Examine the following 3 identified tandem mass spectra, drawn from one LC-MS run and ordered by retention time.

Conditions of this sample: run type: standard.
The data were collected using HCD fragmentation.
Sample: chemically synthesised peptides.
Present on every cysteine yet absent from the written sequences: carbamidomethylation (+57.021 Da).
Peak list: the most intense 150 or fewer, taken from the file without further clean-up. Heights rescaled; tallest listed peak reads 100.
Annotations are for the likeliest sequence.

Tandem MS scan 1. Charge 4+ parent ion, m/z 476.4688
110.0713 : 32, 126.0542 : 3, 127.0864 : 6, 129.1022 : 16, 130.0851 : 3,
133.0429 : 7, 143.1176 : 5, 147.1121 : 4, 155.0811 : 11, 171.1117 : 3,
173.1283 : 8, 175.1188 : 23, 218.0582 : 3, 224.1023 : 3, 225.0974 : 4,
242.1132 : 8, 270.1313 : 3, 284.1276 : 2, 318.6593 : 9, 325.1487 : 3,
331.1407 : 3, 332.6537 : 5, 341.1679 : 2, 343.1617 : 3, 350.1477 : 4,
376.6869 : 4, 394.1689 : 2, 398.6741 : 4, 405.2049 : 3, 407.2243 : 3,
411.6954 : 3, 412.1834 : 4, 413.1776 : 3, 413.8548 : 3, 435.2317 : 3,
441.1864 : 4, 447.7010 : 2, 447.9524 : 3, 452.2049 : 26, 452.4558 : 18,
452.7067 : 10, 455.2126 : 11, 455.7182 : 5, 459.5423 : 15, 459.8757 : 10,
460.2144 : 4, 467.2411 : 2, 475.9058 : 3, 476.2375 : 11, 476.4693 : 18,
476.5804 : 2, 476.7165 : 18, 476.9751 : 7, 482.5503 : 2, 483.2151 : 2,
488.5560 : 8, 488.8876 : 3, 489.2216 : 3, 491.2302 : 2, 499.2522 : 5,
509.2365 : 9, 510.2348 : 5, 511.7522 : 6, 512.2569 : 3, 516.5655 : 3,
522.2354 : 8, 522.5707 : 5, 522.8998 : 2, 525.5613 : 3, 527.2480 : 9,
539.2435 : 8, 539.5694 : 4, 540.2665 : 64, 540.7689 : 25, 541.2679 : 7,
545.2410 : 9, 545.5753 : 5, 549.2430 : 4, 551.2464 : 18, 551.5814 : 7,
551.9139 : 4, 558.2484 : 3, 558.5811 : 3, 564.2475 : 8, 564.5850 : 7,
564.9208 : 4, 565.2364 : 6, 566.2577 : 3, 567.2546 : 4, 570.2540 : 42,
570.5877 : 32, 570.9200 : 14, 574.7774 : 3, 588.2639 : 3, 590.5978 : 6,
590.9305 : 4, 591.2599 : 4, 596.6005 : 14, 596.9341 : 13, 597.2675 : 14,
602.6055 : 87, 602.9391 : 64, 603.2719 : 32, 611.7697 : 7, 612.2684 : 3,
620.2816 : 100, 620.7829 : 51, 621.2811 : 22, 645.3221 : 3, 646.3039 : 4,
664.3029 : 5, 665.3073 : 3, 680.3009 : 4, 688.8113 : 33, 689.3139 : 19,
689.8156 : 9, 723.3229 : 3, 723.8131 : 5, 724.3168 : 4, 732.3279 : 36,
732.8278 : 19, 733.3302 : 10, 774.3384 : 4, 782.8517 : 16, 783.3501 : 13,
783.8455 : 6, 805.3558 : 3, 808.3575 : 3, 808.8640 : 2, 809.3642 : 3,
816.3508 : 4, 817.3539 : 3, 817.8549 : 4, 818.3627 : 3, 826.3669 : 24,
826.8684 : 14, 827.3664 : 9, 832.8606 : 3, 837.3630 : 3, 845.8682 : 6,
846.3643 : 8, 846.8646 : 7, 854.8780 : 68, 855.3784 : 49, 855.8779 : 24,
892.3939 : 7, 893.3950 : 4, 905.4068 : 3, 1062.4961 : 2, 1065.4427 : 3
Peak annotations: 175.1188 is y1, 405.2049 is y3, 565.2364 is y4, 411.6954 is y6^2, 455.2126 is y7^2, 511.7522 is y8^2, 540.2665 is y9^2, 620.2816 is y10^2, 413.8548 is y10^3, 688.8113 is y11^2, 459.5423 is y11^3, 732.3279 is y12^2, 488.5560 is y12^3, 782.8517 is y13^2, 522.2354 is y13^3, 826.3669 is y14^2, 551.2464 is y14^3, 854.8780 is y15^2, 570.2540 is y15^3, 602.6055 is y16^3, 452.2049 is y16^4, 527.2480 is b6, 664.3029 is b7, 332.6537 is b7^2, 441.1864 is b9^2, 805.3558 is y6-17, 892.3939 is y7-17, 1062.4961 is y9-17, 611.7697 is y10-17^2, 680.3009 is y11-17^2, 723.3229 is y12-18^2, 723.8131 is y12-17^2, 774.3384 is y13-17^2, 817.8549 is y14-17^2, 845.8682 is y15-18^2, 846.3643 is y15-17^2, 509.2365 is b6-18, 499.2522 is a6, 476.4693 is parent^4, 127.0864 is int(PG-28), 143.1176 is int(GI-28), 155.0811 is int(PG), 171.1117 is int(GI), 218.0582 is int(CG), 224.1023 is int(PGS-18), 225.0974 is int(SH), 242.1132 is int(PGS), 331.1407 is int(CGI), 343.1617 is int(PGST), 413.1776 is int(STSH), 567.2546 is int(PGSTSH), 110.0713 is H immonium, 133.0429 is C(cam) immonium, 452.4558 is y16^4 M+1, 452.7067 is y16^4 M+2, 455.7182 is y7^2 M+1, 459.8757 is y11^3 M+1, 460.2144 is y11^3 M+2, 476.7165 is parent^4 M+1, 488.8876 is y12^3 M+1, 489.2216 is y12^3 M+2, 512.2569 is y8^2 M+1, 522.5707 is y13^3 M+1, 540.7689 is y9^2 M+1, 541.2679 is y9^2 M+2, 551.5814 is y14^3 M+1, 551.9139 is y14^3 M+2, 570.5877 is y15^3 M+1, 570.9200 is y15^3 M+2, 602.9391 is y16^3 M+1, 603.2719 is y16^3 M+2, 612.2684 is y10-17^2 M+1, 620.7829 is y10^2 M+1, 621.2811 is y10^2 M+2, 665.3073 is b7 M+1, 689.3139 is y11^2 M+1, 689.8156 is y11^2 M+2, 724.3168 is y12-17^2 M+1, 732.8278 is y12^2 M+1, 733.3302 is y12^2 M+2, 783.3501 is y13^2 M+1, 783.8455 is y13^2 M+2, 818.3627 is y14-17^2 M+1, 826.8684 is y14^2 M+1, 827.3664 is y14^2 M+2, 846.8646 is y15-17^2 M+1, 855.3784 is y15^2 M+1, 855.8779 is y15^2 M+2, 893.3950 is y7-17 M+1
Likeliest peptide: PPGSTSHCGISTRCTER (confidence 0.99)
Monoisotopic mass: 1901.8472 Da | Precursor mass error: -0.6 ppm | Share of listed intensity explained: 83% | Observed mass: 1901.846 Da | Order not shown by the fragments: T12-R13, T15-E16

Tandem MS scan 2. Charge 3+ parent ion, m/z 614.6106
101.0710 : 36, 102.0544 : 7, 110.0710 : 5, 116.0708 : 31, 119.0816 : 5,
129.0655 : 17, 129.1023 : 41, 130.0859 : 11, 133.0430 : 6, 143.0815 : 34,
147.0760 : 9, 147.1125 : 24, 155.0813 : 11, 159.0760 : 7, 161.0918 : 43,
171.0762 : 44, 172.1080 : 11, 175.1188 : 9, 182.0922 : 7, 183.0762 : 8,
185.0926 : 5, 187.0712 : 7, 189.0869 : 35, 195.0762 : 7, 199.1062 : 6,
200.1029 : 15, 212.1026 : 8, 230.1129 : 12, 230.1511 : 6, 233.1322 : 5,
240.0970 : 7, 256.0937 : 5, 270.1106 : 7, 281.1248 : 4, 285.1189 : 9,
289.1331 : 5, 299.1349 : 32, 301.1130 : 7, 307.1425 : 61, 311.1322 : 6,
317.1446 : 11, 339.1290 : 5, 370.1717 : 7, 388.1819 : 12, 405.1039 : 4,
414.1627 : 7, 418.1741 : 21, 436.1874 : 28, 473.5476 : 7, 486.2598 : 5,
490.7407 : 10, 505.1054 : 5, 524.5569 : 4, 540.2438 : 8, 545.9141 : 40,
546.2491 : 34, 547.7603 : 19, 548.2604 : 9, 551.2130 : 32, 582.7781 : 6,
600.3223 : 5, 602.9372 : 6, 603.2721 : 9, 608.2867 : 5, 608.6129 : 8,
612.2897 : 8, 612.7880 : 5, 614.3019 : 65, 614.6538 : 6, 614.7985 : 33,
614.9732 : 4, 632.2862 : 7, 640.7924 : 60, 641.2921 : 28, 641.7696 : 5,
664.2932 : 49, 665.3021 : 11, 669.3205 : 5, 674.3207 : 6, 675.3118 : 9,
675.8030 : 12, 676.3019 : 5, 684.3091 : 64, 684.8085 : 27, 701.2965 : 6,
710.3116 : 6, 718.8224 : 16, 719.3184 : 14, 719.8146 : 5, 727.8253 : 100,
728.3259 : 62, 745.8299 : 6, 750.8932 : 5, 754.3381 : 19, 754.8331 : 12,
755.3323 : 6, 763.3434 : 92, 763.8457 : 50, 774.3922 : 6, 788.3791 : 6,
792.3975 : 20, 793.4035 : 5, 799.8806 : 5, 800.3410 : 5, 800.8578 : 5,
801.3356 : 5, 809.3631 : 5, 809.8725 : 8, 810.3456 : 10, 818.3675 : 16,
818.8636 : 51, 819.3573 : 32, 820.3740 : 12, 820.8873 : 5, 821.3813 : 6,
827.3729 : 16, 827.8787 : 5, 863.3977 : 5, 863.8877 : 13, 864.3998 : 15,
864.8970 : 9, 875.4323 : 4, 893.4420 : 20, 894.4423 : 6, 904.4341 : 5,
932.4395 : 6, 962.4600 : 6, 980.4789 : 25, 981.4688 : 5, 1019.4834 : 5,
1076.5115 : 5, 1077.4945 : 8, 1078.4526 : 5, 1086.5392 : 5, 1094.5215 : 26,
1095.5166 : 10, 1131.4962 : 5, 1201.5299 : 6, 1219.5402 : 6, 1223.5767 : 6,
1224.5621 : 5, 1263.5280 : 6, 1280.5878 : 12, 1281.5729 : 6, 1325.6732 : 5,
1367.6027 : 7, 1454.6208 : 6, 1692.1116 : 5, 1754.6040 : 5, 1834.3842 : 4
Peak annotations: 147.1125 is y1, 307.1425 is y2, 436.1874 is y3, 551.2130 is y4, 664.2932 is y5, 792.3975 is y6, 893.4420 is y7, 980.4789 is y8, 490.7407 is y8^2, 1094.5215 is y9, 547.7603 is y9^2, 1223.5767 is y10, 612.2897 is y10^2, 1280.5878 is y11, 640.7924 is y11^2, 1367.6027 is y12, 684.3091 is y12^2, 1454.6208 is y13, 727.8253 is y13^2, 763.3434 is y14^2, 827.3729 is y15^2, 189.0869 is b2, 317.1446 is b3, 388.1819 is b4, 129.1023 is y1-18, 130.0859 is y1-17, 289.1331 is y2-18, 418.1741 is y3-18, 774.3922 is y6-18, 875.4323 is y7-18, 962.4600 is y8-18, 1076.5115 is y9-18, 1077.4945 is y9-17, 603.2721 is y10-18^2, 632.2862 is y11-17^2, 675.3118 is y12-18^2, 675.8030 is y12-17^2, 718.8224 is y13-18^2, 754.3381 is y14-18^2, 818.3675 is y15-18^2, 818.8636 is y15-17^2, 171.0762 is b2-18, 299.1349 is b3-18, 370.1717 is b4-18, 161.0918 is a2, 608.6129 is parent-18^3, 159.0760 is int(AS), 172.1080 is int(QA-28), 187.0712 is int(GE), 200.1029 is int(QA), 212.1026 is int(TQ-18), 230.1129 is int(TQ), 230.1511 is int(TK), 301.1130 is int(GEN), 101.0710 is Q immonium, 102.0544 is E immonium, 133.0430 is C(cam) immonium, 548.2604 is y9^2 M+1, 612.7880 is y10^2 M+1, 641.2921 is y11^2 M+1, 665.3021 is y5 M+1, 676.3019 is y12-17^2 M+1, 684.8085 is y12^2 M+1, 719.3184 is y13-18^2 M+1, 719.8146 is y13-18^2 M+2, 728.3259 is y13^2 M+1, 754.8331 is y14-18^2 M+1, 755.3323 is y14-18^2 M+2, 763.8457 is y14^2 M+1, 793.4035 is y6 M+1, 827.8787 is y15^2 M+1, 894.4423 is y7 M+1, 1095.5166 is y9 M+1
Likeliest peptide: STQASSGENSTKLDECK (confidence 0.99)
Monoisotopic mass: 1840.8109 Da | Precursor mass error: -0.5 ppm | Share of listed intensity explained: 68% | Observed mass: 1840.810 Da | Order not shown by the fragments: S1-T2

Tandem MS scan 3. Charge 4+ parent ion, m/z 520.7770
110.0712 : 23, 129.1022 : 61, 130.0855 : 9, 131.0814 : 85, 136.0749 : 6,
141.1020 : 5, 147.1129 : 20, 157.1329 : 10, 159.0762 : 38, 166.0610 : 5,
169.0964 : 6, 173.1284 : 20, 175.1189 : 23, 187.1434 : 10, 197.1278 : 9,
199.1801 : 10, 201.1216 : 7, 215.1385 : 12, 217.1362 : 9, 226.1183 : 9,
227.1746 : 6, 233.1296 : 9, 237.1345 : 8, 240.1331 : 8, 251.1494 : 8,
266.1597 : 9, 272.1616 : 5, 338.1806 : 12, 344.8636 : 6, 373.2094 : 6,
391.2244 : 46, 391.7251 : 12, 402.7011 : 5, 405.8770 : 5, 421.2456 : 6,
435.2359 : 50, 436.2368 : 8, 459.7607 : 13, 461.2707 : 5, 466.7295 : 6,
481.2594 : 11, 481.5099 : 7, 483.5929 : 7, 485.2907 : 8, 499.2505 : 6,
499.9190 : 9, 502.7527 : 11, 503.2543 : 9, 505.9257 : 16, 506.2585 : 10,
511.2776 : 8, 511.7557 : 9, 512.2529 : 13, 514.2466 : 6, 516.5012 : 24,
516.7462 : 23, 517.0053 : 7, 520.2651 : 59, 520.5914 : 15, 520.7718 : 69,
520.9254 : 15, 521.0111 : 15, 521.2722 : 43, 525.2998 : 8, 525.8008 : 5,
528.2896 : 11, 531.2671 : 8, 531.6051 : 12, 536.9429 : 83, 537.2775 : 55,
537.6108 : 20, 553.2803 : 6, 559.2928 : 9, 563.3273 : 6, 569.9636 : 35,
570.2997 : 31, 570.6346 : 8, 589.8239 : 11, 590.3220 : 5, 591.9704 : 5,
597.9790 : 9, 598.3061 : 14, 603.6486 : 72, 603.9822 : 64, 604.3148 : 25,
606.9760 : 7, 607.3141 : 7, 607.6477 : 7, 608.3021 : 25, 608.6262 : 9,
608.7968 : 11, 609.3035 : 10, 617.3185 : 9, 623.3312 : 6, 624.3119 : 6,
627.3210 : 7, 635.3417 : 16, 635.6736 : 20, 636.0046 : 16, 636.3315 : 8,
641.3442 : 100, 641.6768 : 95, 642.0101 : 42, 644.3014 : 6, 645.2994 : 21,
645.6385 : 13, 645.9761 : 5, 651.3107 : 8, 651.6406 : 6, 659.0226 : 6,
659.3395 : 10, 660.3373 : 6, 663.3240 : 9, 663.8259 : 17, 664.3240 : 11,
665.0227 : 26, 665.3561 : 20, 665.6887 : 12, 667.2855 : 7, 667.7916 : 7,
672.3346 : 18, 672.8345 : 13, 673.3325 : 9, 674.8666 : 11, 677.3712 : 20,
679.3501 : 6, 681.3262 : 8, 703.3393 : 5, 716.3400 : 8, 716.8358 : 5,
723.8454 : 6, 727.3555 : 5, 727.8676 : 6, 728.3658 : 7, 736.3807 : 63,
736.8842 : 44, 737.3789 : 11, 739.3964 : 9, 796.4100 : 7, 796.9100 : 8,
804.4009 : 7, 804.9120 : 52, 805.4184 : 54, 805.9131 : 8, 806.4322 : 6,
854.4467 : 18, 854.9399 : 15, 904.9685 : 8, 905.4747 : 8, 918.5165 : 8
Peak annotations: 175.1189 is y1, 338.1806 is y2, 435.2359 is y3, 563.3273 is y4, 677.3712 is y5, 918.5165 is y7, 459.7607 is y7^2, 528.2896 is y8^2, 608.3021 is y9^2, 405.8770 is y9^3, 672.3346 is y10^2, 736.3807 is y11^2, 804.9120 is y12^2, 536.9429 is y12^3, 854.4467 is y13^2, 569.9636 is y13^3, 904.9685 is y14^2, 603.6486 is y14^3, 641.3442 is y15^3, 481.2594 is y15^4, 665.0227 is y16^3, 159.0762 is b2, 272.1616 is b3, 373.2094 is b4, 663.8259 is y10-17^2, 727.8676 is y11-17^2, 131.0814 is a2, 173.1284 is int(TV-28), 187.1434 is int(LT-28), 197.1278 is int(LT-18), 201.1216 is int(TV), 215.1385 is int(LT), 237.1345 is int(VH), 251.1494 is int(HL), 266.1597 is int(HK), 110.0712 is H immonium, 136.0749 is Y immonium, 436.2368 is y3 M+1, 481.5099 is y15^4 M+1, 537.2775 is y12^3 M+1, 537.6108 is y12^3 M+2, 570.2997 is y13^3 M+1, 570.6346 is y13^3 M+2, 603.9822 is y14^3 M+1, 604.3148 is y14^3 M+2, 641.6768 is y15^3 M+1, 642.0101 is y15^3 M+2, 664.3240 is y10-17^2 M+1, 665.3561 is y16^3 M+1, 665.6887 is y16^3 M+2, 672.8345 is y10^2 M+1, 673.3325 is y10^2 M+2, 728.3658 is y11-17^2 M+1, 736.8842 is y11^2 M+1, 805.4184 is y12^2 M+1, 805.9131 is y12^2 M+2, 905.4747 is y14^2 M+1
Likeliest peptide: SALTVHKQCHLQNKPYR (confidence 0.99)
Monoisotopic mass: 2079.0796 Da | Precursor mass error: -0.3 ppm | Share of listed intensity explained: 57% | Observed mass: 2079.079 Da | Order not shown by the fragments: L11-Q12